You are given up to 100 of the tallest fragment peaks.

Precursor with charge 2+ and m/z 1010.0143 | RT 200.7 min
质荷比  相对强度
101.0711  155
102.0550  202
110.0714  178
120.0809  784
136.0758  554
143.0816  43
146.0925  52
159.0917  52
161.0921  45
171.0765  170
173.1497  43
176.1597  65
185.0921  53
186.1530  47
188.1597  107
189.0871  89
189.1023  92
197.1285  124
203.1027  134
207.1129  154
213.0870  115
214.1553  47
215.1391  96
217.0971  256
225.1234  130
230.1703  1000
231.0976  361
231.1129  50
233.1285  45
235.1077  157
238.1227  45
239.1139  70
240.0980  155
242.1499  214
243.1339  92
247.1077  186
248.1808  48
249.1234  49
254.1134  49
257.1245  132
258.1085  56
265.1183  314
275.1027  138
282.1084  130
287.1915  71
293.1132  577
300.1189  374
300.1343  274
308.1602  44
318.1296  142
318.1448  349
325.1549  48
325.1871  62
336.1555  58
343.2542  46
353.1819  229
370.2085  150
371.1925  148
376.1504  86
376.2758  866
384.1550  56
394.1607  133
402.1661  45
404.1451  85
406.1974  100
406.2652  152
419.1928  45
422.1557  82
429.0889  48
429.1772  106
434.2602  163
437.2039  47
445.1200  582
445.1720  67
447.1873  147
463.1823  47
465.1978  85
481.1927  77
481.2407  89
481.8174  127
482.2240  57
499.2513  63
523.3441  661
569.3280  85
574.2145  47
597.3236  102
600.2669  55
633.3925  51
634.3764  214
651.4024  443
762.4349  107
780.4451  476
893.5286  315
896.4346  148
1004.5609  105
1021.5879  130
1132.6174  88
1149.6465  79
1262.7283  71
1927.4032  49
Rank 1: FSTEYELQQLEQFK(tmt)
Probability correct: 0.99
Other candidates: none found
Mods: a TMT 6/10/11-plex tag on K14 | Chemical formula: C90[13C]4H140N19[15N]O29 | Calculated mass: 2018.0200 Da | Precursor mass error: -2.9 ppm | Source protein: Aminopeptidase N (ANPEP, P15144) | Taxon: Homo sapiens | Measured neutral mass: 2018.014 Da | Order not fixed by the main ion series: F1-S2, Y5-E6
Fragment ions:
y1: 376.2758
y2: 523.3441
y3: 651.4024
y4: 780.4451
y5: 893.5286
y6: 1021.5879
y7: 1149.6465
y8: 1262.7283
b2: 235.1077
b3: 336.1555
b4: 465.1978
y3-H2O: 633.3925
y3-NH3: 634.3764
y4-H2O: 762.4349
y6-NH3: 1004.5609
y7-NH3: 1132.6174
b2-H2O: 217.0971
b3-H2O: 318.1448
b4-H2O: 447.1873
a2: 207.1129
a3: 308.1602
a4: 437.2039
STE-H2O internal: 300.1189
STE internal: 318.1296
ELQ-H2O internal: 353.1819
LQQ internal: 370.2085
ELQ internal: 371.1925
TEY-H2O internal: 376.1504
TEY internal: 394.1607
EYE-H2O internal: 404.1451
YEL internal: 406.1974
EYE internal: 422.1557
STEY internal: 481.1927
ELQQ internal: 499.2513
imm(Q): 101.0711
imm(E): 102.0550
imm(F): 120.0809
imm(Y): 136.0758
whole tag: 230.1703

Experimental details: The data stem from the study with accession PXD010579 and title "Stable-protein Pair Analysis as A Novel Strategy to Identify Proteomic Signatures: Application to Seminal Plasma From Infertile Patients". The sample analysed here came from Homo sapiens. The sample: material: seminal plasma. Proteolytic enzyme: trypsin. The instrument was LTQ Orbitrap Velos, and the fragmentation method was HCD.